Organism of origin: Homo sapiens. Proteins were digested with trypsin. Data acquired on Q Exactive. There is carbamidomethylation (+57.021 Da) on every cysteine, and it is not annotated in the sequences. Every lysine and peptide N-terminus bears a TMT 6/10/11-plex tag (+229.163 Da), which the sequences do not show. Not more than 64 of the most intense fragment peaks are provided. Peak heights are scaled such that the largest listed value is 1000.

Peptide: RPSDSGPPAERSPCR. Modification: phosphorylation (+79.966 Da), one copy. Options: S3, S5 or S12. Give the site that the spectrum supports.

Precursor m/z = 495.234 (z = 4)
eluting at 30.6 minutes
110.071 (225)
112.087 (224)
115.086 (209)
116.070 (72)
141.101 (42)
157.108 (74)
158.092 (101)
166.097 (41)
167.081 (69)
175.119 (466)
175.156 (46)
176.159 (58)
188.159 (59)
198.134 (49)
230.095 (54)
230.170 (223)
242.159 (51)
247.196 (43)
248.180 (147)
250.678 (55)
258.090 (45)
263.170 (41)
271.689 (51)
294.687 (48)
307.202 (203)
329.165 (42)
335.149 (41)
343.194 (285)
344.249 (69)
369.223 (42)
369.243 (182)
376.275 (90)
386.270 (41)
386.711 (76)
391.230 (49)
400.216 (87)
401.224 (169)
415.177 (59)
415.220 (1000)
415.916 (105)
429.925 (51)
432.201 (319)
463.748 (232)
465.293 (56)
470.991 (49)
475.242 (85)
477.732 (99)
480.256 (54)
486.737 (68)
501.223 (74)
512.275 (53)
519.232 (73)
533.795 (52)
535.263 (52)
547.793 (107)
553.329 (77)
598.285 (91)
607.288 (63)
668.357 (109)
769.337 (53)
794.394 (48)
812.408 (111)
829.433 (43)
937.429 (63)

Looking at b6++ at 415.220, b7++ at 463.748 and b9++ at 547.793, the match is with S12, not with S5. There is a fit between b4++ at 343.194, b6++ at 415.220 and b7++ at 463.748 and S12, and none between b4++ at 343.194, b6++ at 415.220 and b7++ at 463.748 and S3. With the modification at S12, the peptide reads RPSDSGPPAERS(ph)PCR.

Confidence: 99%
Peak labels: imm(R-NH3) at 112.09, y1-H2O at 157.11, y1-NH3 at 158.09, y1 at 175.12, int(PC-CO) at 230.10, intact tag at 230.17, int(PC) at 258.09, y5-H3PO4++ at 329.17, y2 at 335.15, b4++ at 343.19, b1 at 386.27, b5++ at 386.71, y3-NH3 at 415.18, b6++ at 415.22, y3 at 432.20, b7++ at 463.75, y8-H3PO4++ at 477.73, y4-H3PO4 at 501.22, b8++ at 512.28, b9++ at 547.79, b3-NH3 at 553.33, y11-H3PO4++ at 598.29, b4-NH3 at 668.36, b6-NH3 at 812.41, b6 at 829.43